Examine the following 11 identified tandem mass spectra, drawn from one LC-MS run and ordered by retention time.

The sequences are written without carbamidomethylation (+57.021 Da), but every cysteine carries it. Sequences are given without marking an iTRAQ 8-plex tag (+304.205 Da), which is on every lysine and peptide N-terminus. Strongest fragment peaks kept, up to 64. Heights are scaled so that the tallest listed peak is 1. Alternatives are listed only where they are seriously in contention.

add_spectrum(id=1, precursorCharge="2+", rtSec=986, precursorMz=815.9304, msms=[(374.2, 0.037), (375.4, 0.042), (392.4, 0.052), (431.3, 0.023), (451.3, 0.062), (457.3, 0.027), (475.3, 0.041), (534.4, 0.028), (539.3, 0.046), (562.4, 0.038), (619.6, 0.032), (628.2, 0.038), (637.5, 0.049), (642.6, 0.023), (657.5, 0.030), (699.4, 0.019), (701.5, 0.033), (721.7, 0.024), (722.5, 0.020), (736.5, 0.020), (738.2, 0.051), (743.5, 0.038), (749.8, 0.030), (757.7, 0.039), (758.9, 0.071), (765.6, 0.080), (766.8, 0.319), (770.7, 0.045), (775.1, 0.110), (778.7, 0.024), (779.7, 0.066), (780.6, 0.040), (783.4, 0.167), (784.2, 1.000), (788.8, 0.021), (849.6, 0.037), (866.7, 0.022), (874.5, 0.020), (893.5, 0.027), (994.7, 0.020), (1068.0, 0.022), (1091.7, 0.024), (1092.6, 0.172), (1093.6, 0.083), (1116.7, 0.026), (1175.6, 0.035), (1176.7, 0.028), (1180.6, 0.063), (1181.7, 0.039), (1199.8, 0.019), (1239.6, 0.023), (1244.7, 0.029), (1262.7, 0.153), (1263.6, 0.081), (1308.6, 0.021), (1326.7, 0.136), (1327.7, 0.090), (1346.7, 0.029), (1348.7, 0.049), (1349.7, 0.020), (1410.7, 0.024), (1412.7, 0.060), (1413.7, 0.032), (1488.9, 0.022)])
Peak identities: 392.4 (b1); 451.3 (y1); 539.3 (b2); 562.4 (y2-H2O); 637.5 (y3); 765.6 (b4); 866.7 (y5); 893.5 (b5); 994.7 (b6); 1092.6 (y7); 1093.6 (y7 isotope); 1180.6 (b8); 1181.7 (b8 isotope); 1239.6 (y8)
Peptide: SM[Oxidation]PEQTGEK (prob. 0.90)
Mods: oxidation on M2 | Share of listed intensity explained: 18% | Bond coverage: 6 of 8 | Neutral mass: 1629.846 Da

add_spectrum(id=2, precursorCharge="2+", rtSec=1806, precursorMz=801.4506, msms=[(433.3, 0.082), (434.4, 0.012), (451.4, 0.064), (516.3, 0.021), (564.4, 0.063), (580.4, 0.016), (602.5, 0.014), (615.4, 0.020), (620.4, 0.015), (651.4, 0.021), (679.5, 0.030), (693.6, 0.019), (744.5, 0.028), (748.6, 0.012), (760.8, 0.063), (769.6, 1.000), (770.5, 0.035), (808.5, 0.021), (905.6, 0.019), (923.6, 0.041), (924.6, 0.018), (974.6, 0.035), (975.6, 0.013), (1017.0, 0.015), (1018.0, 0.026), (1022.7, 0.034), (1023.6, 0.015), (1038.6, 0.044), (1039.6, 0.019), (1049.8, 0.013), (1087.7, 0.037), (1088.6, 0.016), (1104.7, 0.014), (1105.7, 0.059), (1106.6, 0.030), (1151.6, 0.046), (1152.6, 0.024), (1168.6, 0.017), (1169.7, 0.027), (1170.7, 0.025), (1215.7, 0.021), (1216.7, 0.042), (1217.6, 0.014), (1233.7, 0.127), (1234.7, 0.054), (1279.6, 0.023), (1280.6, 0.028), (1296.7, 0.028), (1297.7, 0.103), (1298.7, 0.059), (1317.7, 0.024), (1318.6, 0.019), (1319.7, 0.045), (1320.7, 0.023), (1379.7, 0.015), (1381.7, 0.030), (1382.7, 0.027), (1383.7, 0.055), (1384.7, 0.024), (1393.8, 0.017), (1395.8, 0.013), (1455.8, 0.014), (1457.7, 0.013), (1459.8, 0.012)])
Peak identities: 433.3 (b1); 451.4 (y1); 564.4 (y2); 651.4 (a3); 679.5 (b3); 808.5 (b4); 923.6 (y5); 924.6 (y5 isotope); 1022.7 (y6); 1023.6 (y6 isotope); 1038.6 (b6); 1039.6 (b6 isotope); 1151.6 (b7); 1169.7 (y7); 1170.7 (y7 isotope)
Peptide: QM[Oxidation]VETELK (prob. 0.90)
Mods: oxidation on M2 | Share of listed intensity explained: 19% | Bond coverage: 6 of 7 | Protein match: 14-3-3 protein epsilon (Ywhae, P62260) | Neutral mass: 1600.887 Da

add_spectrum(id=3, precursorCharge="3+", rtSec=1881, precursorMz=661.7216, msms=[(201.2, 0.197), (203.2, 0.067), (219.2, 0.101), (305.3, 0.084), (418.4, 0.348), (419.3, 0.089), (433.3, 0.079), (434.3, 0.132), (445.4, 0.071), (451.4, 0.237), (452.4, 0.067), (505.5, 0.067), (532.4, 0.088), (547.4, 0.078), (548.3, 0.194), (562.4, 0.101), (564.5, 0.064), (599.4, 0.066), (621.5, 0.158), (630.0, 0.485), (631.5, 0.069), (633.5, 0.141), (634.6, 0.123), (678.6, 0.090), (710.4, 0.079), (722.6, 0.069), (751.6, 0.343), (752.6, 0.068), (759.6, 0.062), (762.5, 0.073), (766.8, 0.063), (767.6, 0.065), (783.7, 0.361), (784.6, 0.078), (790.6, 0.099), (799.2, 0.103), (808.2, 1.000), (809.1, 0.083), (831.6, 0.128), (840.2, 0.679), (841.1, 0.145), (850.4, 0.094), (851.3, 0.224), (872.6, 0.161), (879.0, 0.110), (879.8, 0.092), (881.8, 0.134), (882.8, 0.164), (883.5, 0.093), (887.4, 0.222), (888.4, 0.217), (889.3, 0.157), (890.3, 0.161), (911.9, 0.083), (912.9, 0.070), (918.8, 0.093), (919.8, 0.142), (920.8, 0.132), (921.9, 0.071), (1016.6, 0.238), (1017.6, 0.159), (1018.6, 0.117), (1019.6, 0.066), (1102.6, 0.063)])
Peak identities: 418.4 (b1); 419.3 (b1 isotope); 433.3 (y1-H2O); 434.3 (y1-NH3); 445.4 (b5++); 451.4 (y1); 452.4 (y1 isotope); 505.5 (b2); 547.4 (y2-NH3); 564.5 (y2); 621.5 (y3); 631.5 (b8++); 710.4 (b10++); 722.6 (y4); 783.7 (y11++); 850.4 (y5); 872.6 (b5-NH3)
Peptide: ISVREPM[Oxidation]QTGIK (prob. 0.99)
Mods: oxidation on M7 | Share of listed intensity explained: 23% | Bond coverage: 8 of 11 | Neutral mass: 1982.143 Da

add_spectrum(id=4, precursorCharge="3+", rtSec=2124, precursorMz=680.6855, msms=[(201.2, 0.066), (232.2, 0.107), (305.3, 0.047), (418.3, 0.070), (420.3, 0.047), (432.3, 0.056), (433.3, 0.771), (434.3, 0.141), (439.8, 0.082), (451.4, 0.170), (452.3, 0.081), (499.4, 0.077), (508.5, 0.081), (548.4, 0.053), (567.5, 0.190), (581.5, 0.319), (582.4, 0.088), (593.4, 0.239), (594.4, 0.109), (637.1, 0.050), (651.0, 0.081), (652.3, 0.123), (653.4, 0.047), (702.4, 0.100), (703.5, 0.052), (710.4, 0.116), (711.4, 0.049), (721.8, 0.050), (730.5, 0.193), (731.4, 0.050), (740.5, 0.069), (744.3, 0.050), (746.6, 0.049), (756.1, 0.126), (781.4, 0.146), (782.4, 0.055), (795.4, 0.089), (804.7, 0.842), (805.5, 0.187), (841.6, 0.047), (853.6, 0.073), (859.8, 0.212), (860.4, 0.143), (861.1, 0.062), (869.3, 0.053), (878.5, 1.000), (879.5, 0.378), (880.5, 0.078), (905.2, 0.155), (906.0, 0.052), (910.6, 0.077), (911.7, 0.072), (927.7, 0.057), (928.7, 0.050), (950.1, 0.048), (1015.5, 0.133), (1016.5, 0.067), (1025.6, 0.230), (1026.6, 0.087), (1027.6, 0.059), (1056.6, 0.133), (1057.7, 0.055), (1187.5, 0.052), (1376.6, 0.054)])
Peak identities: 232.2 (y2); 418.3 (y4); 433.3 (b1); 434.3 (b1 isotope); 439.8 (y8++); 499.4 (y9-H2O++); 508.5 (y9++); 581.5 (y5); 582.4 (y5 isotope); 651.0 (y12++); 710.4 (y6); 711.4 (y6 isotope); 730.5 (b11++); 740.5 (b4); 756.1 (y14++); 781.4 (y7); 782.4 (y7 isotope); 795.4 (y15-H2O++); 804.7 (y15++); 853.6 (b5); 860.4 (y8-H2O); 878.5 (y8); 879.5 (y8 isotope); 905.2 (b14++); 910.6 (b6); 1015.5 (y9); 1016.5 (y9 isotope); 1025.6 (b7); 1026.6 (b7 isotope); 1187.5 (y11)
Peptide: QPPLLGDHPAEYGEGR (prob. 0.99)
Mods: only the fixed ones | Share of listed intensity explained: 67% | Bond coverage: 12 of 15 | Protein match: Heterogeneous nuclear ribonucleoprotein L (Hnrnpl, F1LQ48) | Neutral mass: 2039.035 Da

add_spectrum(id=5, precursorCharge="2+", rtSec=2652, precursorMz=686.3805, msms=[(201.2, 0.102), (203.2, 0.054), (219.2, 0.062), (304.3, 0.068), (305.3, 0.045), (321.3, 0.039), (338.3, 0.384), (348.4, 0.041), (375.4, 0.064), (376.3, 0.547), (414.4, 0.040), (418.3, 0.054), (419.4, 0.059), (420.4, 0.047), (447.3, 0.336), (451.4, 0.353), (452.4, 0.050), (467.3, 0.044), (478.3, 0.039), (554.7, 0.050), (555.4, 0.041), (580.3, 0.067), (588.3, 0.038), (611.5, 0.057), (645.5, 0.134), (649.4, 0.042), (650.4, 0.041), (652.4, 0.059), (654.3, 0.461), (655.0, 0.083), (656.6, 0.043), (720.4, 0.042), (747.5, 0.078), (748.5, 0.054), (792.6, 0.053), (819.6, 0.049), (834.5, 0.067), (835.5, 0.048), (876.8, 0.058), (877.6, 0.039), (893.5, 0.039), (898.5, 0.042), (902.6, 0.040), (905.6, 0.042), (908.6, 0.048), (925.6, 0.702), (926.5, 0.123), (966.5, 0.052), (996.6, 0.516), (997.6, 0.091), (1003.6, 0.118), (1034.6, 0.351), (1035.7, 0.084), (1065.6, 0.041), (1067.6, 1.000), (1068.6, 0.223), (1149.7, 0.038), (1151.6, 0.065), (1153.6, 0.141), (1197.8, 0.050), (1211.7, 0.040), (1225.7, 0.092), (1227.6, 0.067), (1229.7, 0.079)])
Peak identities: 321.3 (y2-NH3); 338.3 (y2); 348.4 (a1); 376.3 (b1); 419.4 (a2); 447.3 (b2); 467.3 (y3); 792.6 (b5); 905.6 (b6); 925.6 (y7); 926.5 (y7 isotope); 996.6 (y8); 997.6 (y8 isotope); 1034.6 (b7); 1035.7 (b7 isotope); 1197.8 (b8)
Peptide: AAPFTLEYR (prob. 0.98)
Mods: only the fixed ones | Share of listed intensity explained: 43% | Bond coverage: 6 of 8 | Protein match: inorganic diphosphatase (Ppa1, Q499R7) | Neutral mass: 1370.746 Da

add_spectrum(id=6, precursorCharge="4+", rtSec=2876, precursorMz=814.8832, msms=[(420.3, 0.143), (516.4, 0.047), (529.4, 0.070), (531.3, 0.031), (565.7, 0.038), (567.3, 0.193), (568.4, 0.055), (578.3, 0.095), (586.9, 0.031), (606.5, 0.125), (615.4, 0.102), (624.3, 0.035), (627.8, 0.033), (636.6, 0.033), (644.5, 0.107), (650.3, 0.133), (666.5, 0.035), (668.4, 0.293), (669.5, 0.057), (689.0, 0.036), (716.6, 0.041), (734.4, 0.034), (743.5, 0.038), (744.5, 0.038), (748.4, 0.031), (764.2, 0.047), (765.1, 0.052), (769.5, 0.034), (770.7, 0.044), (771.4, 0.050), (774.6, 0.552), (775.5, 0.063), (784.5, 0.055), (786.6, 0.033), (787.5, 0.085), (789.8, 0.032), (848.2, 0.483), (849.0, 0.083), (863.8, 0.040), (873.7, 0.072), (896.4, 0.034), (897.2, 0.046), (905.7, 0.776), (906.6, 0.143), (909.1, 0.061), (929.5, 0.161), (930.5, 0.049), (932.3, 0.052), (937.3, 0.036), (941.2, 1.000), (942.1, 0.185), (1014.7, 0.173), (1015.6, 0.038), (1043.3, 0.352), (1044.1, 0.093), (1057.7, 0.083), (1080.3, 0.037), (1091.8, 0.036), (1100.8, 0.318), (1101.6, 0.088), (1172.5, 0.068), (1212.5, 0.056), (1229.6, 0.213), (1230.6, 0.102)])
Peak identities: 420.3 (b1); 567.3 (b2); 568.4 (b2 isotope); 615.4 (b8++); 650.3 (b3-H2O); 668.4 (b3); 669.5 (b3 isotope); 774.6 (y13++); 787.5 (a4); 848.2 (y14++); 905.7 (y15++); 929.5 (b5); 930.5 (b5 isotope); 941.2 (y16++); 1014.7 (y17++); 1043.3 (y18++); 1057.7 (b6); 1100.8 (y19++); 1172.5 (b7); 1229.6 (b8); 1230.6 (b8 isotope)
Peptide: DFTFNQDGFADFPDM[Oxidation]VHELHQGGRR (prob. 0.90)
Mods: oxidation on M15 | Share of listed intensity explained: 69% | Bond coverage: 11 of 24 | Neutral mass: 3255.504 Da

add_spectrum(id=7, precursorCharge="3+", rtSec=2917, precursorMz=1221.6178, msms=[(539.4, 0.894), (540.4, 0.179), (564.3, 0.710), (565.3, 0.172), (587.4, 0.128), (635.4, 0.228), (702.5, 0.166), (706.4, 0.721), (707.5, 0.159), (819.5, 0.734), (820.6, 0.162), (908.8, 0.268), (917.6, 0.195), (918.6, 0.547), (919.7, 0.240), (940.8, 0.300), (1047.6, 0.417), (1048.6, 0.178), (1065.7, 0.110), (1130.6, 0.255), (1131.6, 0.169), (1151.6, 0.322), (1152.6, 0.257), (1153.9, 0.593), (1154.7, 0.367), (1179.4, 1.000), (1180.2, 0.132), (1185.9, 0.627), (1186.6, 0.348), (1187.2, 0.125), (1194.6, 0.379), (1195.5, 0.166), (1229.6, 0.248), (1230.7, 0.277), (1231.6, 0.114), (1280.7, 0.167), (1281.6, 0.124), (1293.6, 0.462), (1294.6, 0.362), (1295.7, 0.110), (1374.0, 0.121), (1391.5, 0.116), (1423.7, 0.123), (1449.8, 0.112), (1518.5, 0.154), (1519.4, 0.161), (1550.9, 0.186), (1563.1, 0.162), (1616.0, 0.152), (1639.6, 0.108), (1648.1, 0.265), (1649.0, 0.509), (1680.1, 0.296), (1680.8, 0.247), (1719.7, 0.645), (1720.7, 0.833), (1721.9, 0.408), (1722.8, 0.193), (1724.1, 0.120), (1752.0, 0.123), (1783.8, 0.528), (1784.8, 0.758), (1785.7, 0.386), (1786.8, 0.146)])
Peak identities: 539.4 (y5); 540.4 (y5 isotope); 564.3 (b3); 565.3 (b3 isotope); 635.4 (b4); 702.5 (y6); 706.4 (b5); 707.5 (b5 isotope); 819.5 (b6); 820.6 (b6 isotope); 917.6 (y8); 918.6 (b7); 919.7 (b7 isotope); 940.8 (b13++); 1047.6 (b8); 1048.6 (b8 isotope); 1151.6 (y10); 1152.6 (y10 isotope); 1185.9 (y18++); 1194.6 (b9); 1195.5 (b9 isotope); 1280.7 (y11); 1281.6 (y11 isotope); 1293.6 (b10); 1294.6 (b10 isotope); 1374.0 (b20++); 1563.1 (b23++); 1783.8 (y15)
Peptide: SGDAAIVEM[Oxidation]VPGKPM[Oxidation]CVESFSQYPPLGR (prob. 0.99)
Mods: oxidation on M9 and oxidation on M15 | Share of listed intensity explained: 48% | Bond coverage: 14 of 27 | Neutral mass: 3661.832 Da

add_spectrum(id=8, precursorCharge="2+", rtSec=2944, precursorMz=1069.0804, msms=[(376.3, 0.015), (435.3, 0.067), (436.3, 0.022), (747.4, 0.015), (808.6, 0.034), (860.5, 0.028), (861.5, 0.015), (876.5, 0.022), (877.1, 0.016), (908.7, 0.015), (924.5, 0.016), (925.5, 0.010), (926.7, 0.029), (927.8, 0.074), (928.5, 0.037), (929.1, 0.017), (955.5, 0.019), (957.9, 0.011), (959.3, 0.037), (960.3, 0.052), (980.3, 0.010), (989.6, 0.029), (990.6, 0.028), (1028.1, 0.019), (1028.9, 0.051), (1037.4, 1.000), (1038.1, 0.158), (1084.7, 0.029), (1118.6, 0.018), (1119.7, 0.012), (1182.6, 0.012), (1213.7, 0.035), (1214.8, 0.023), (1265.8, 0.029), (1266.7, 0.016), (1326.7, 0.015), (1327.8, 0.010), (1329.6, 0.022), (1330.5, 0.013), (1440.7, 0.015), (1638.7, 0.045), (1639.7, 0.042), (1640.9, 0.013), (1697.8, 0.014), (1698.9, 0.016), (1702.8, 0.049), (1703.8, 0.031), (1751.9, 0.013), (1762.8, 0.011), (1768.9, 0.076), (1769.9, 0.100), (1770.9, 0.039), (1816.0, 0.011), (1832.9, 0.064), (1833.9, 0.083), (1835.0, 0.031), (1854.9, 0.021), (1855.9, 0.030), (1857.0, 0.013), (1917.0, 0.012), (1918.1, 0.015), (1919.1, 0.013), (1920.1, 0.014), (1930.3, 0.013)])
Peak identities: 376.3 (b1); 435.3 (y3); 436.3 (y3 isotope); 808.6 (b2); 1084.7 (b4); 1213.7 (b5); 1214.8 (b5 isotope); 1329.6 (y10); 1330.5 (y10 isotope); 1702.8 (b9); 1703.8 (b9 isotope)
Peptide: AKFEELNM[Oxidation]DLFR (prob. 0.90)
Mods: oxidation on M8 | Share of listed intensity explained: 12% | Bond coverage: 5 of 11 | Protein match: Endoplasmic reticulum chaperone BiP (Hspa5, P06761) | Neutral mass: 2136.146 Da

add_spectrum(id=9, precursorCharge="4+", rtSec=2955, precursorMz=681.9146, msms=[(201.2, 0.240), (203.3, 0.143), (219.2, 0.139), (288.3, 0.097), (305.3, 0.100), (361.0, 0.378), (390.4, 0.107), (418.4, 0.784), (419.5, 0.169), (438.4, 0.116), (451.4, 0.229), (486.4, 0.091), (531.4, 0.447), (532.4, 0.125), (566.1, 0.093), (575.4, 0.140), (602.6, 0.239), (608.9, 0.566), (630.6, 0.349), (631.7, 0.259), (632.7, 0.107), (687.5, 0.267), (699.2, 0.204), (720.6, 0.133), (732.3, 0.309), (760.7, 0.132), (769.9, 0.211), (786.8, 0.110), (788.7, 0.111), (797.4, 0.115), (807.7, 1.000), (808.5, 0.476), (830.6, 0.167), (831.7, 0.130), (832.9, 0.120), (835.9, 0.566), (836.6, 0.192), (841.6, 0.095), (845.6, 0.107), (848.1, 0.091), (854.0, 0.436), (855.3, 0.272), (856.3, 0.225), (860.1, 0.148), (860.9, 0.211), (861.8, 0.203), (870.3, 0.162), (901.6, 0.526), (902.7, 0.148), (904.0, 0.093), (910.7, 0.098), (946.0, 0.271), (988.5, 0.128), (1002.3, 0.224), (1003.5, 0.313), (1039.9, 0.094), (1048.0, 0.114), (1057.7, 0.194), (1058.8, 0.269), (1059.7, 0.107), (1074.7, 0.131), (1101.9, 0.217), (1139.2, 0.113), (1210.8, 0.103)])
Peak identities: 361.0 (y3++); 390.4 (a1); 418.4 (b1); 419.5 (b1 isotope); 531.4 (b2); 532.4 (b2 isotope); 566.1 (y9+++); 575.4 (y7++); 608.9 (y10+++); 630.6 (b3); 687.5 (b4); 720.6 (y3); 732.3 (b8++ or y14+++); 788.7 (b9++); 836.6 (b10-H2O++); 845.6 (b10++); 848.1 (y9++); 901.6 (b6); 902.7 (b6 isotope); 1003.5 (b13++)
Peptide: LLVGVDEKLNAEDIKR (prob. 0.99)
Mods: only the fixed ones | Share of listed intensity explained: 38% | Bond coverage: 9 of 15 | Protein match: ATP-citrate synthase (Acly, P16638) | Neutral mass: 2723.629 Da

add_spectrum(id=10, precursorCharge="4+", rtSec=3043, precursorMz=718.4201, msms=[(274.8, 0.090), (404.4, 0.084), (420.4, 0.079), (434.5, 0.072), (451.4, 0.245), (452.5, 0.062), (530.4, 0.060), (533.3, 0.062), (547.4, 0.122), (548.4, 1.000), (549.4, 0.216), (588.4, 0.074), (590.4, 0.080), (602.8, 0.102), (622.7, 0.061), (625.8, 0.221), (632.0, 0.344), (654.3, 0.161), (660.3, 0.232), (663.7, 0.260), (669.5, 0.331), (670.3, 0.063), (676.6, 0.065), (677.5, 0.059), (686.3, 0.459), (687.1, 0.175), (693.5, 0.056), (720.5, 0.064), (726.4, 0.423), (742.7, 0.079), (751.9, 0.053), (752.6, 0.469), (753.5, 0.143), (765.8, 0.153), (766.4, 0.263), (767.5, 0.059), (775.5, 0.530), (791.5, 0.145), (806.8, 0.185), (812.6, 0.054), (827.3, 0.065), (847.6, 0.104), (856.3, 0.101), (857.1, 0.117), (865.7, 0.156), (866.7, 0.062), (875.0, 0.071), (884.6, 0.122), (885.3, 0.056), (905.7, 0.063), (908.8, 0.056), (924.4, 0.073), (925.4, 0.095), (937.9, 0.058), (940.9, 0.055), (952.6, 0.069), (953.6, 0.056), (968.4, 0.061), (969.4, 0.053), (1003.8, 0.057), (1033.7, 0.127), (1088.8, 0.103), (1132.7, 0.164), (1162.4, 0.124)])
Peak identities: 274.8 (y2++); 451.4 (y1); 452.5 (y1 isotope); 547.4 (b2); 548.4 (y2); 549.4 (y2 isotope); 602.8 (b10+++); 632.0 (b11+++); 669.5 (b12+++); 676.6 (b3); 686.3 (b6++); 726.4 (b14+++); 752.6 (y4); 753.5 (y4 isotope); 775.5 (b15+++ or y15+++); 791.5 (b4); 806.8 (b8++); 847.6 (y5-H2O); 865.7 (y5); 866.7 (y5 isotope); 875.0 (b9++); 1003.8 (b12++); 1088.8 (b14++); 1162.4 (b15++)
Peptide: ELEDFKLQHGSILGFPK (prob. 0.99)
Mods: only the fixed ones | Share of listed intensity explained: 59% | Bond coverage: 13 of 16 | Protein match: Glutamate dehydrogenase 1, mitochondrial (Glud1, P10860) | Neutral mass: 2869.651 Da

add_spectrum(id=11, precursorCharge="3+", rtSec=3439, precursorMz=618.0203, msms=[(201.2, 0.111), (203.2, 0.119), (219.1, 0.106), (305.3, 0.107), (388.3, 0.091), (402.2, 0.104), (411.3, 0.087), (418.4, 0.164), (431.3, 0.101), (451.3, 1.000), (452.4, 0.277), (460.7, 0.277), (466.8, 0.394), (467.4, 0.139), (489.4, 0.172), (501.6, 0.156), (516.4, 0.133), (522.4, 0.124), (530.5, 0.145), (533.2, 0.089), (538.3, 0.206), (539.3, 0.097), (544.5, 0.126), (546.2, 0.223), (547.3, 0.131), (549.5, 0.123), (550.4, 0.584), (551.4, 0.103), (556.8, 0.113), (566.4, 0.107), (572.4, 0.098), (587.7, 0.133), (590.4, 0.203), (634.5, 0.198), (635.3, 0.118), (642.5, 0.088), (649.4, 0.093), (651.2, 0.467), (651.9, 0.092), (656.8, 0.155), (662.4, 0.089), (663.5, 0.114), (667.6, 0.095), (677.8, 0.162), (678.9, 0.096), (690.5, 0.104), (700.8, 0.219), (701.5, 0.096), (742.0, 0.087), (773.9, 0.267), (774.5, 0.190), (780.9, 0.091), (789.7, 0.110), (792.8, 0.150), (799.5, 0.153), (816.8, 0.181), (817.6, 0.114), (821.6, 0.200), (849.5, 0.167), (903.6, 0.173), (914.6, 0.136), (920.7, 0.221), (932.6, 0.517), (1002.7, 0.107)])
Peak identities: 418.4 (y7++); 466.8 (y8++); 516.4 (y9++ or b2-H2O); 550.4 (y4); 551.4 (y4 isotope); 651.9 (b10++); 690.5 (b4-H2O); 821.6 (b5); 920.7 (b6); 932.6 (y8)
Peptide: TQSSLVPALTEFVR (prob. 0.90)
Mods: only the fixed ones | Share of listed intensity explained: 22% | Bond coverage: 4 of 13 | Protein match: Protein CutA (Cuta, Q6MGD0) | Neutral mass: 1851.039 Da

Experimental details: The sample was sourced from Rattus rattus. Experimental condition: material: INS-1E insulinoma cells; strain: INS-1E. Proteolysis: trypsin. How were the spectra acquired? On LTQ Orbitrap Velos, using CID. Low-resolution MS/MS; allow 0.5 m/z on fragment masses.